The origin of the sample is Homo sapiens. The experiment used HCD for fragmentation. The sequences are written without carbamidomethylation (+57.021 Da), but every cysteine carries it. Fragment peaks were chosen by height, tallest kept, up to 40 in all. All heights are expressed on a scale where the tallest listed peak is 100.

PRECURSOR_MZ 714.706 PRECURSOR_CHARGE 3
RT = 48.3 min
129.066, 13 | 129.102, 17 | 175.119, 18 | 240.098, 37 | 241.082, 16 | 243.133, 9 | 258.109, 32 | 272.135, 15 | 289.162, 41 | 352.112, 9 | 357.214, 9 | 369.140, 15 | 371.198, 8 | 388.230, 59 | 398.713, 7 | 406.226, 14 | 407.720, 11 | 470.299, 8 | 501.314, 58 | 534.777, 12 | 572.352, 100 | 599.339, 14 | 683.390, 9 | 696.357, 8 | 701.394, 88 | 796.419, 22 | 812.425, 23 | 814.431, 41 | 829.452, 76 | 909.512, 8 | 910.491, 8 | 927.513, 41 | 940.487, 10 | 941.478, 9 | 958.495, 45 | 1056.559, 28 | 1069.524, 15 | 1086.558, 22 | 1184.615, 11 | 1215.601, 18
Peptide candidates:
1. KIDLENTLEQEQEALVNR [99%]
Modified residues: none; Backbone bonds with an ion: 14 of 17; Protein: Coiled-coil domain-containing protein 6 (CCDC6, Q16204); Precursor neutral mass: 2141.096 Da; Order taken from the database: K1-D3, N6-T7
What each peak is: y1 (175.119), internal EQ-H2O (240.098), internal LE (243.133), internal EQ (258.109), y2-NH3 (272.135), y2 (289.162), b3 (357.214), y3 (388.230), b7-H2O++ (398.713), y7-H2O++ (406.226), b7++ (407.720), b4 (470.299), y4 (501.314), y9-H2O++ (534.777), y5 (572.352), b5 (599.339), y6-H2O (683.390), b6-NH3 (696.357), y6 (701.394), b7-H2O (796.419), y7-NH3 (812.425), b7 (814.431), y7 (829.452), b8-H2O (909.512), b8-NH3 (910.491), b8 (927.513), y8-H2O (940.487), y8 (958.495), b9 (1056.559), y9-NH3 (1069.524), y9 (1086.558), b10 (1184.615), y10 (1215.601)